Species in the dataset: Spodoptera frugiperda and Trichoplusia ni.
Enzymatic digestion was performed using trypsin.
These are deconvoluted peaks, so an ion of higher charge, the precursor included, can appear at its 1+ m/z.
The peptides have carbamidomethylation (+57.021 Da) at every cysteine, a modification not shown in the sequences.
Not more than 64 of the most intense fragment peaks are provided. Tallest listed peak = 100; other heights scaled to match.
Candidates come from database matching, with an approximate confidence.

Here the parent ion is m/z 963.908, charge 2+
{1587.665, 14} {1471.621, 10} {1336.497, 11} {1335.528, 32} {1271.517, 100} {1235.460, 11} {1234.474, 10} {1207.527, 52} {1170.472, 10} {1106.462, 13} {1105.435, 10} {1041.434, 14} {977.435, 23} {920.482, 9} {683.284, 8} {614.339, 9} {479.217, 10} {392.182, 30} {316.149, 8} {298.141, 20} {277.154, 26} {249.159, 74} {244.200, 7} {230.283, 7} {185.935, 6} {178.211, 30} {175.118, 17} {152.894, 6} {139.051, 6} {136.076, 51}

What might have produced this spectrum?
{"YLDSLTEEQTM[+15.9949]M[+15.9949]YDR": "99%"}

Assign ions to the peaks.
175.12 y1 | 1105.44 y8 | 1234.47 y9 | 1335.53 y10 | 277.15 b2 | 392.18 b3 | 479.22 b4 | 683.28 y5-CH4SO | 1041.43 y8-CH4SO | 1170.47 y9-CH4SO | 1271.52 y10-CH4SO | 249.16 a2 | 298.14 internal LDS-H2O | 316.15 internal LDS | 136.08 imm. Y